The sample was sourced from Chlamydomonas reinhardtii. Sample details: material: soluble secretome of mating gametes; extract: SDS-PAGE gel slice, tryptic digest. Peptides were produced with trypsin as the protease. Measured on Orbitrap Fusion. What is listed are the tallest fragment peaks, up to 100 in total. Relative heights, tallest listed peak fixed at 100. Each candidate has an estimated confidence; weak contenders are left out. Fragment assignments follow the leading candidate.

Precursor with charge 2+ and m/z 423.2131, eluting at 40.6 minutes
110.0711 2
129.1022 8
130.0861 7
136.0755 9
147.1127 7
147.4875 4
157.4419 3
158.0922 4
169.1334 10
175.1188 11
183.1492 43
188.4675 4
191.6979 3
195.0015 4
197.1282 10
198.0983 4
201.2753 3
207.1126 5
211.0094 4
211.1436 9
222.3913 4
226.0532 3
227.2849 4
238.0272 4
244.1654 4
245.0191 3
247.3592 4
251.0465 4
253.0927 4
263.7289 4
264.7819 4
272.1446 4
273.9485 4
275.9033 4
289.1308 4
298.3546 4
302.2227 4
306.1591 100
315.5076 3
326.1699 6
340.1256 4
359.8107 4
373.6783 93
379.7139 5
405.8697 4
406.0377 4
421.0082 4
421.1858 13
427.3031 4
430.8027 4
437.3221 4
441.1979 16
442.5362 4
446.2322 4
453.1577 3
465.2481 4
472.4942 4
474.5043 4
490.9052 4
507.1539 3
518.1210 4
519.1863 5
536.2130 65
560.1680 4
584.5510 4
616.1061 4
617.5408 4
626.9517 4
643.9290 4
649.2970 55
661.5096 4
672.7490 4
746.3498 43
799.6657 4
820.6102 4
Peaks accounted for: 175.1188 -> y1; 306.1591 -> y2; 421.1858 -> y3; 536.2130 -> y4; 649.2970 -> y5; 746.3498 -> y6; 373.6783 -> y6²⁺; 197.1282 -> b2; 158.0922 -> y1-NH3; 289.1308 -> y2-NH3; 519.1863 -> y4-NH3; 169.1334 -> a2; 183.1492 -> PI-CO internal; 211.1436 -> PI internal; 326.1699 -> PID internal; 441.1979 -> PIDD internal
Peptide: VPIDDMR (confidence 0.99)
Theoretical neutral mass: 844.4113 Da
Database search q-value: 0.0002
Taxon: Chlamydomonas reinhardtii
Observed mass: 844.412 Da
Residues the ladder does not order: none